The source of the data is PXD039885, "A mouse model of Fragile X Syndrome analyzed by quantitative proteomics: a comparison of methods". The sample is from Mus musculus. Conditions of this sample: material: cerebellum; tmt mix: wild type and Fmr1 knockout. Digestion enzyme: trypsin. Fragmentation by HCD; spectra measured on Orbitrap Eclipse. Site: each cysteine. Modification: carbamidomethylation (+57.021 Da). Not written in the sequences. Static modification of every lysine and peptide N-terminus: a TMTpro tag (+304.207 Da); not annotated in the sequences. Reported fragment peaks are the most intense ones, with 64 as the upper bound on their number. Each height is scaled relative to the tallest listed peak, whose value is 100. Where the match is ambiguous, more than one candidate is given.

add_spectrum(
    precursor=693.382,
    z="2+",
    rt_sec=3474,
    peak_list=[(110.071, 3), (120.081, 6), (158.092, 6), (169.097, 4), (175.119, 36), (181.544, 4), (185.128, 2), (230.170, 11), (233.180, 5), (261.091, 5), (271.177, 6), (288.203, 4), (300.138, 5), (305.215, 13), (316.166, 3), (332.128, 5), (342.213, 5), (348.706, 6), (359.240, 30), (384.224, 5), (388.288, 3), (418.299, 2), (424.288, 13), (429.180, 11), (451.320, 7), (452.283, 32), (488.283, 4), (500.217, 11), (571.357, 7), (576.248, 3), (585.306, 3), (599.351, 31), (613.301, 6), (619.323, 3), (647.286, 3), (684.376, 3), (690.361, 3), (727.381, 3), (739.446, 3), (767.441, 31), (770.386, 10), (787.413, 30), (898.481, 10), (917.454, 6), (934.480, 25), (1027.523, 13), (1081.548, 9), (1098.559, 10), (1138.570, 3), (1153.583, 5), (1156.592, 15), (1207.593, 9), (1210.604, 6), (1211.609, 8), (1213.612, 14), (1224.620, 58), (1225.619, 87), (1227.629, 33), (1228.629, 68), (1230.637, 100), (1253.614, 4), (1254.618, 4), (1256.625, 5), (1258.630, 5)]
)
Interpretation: FFPAMEALR (firm, 99%)
Elemental formula: C59[13C]7H101N13[15N]2O15S; Intensity explained: 43%; Backbone bonds with an ion: 8 of 8; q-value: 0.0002; Neutral mass: 1384.749 Da; Residues the ladder does not order: none
Marked peaks:
- immonium F, 120.081
- y(1)-NH3, 158.092
- y(1), 175.119
- y(2)-NH3, 271.177
- y(2), 288.203
- internal PAM, 300.138
- intact tag, 305.215
- internal FPA, 316.166
- internal AME, 332.128
- y(3)-NH3, 342.213
- y(3), 359.240
- a(1), 424.288
- internal PAME, 429.180
- b(1), 452.283
- y(4), 488.283
- internal PAMEA, 500.217
- a(2), 571.357
- b(2), 599.351
- internal PAMEAL, 613.301
- y(5), 619.323
- parent-H2O 2+, 684.376
- y(6), 690.361
- a(4), 739.446
- b(4), 767.441
- y(7)-NH3, 770.386
- y(7), 787.413
- b(5), 898.481
- y(8)-NH3, 917.454
- y(8), 934.480
- b(6), 1027.523
- b(7), 1098.559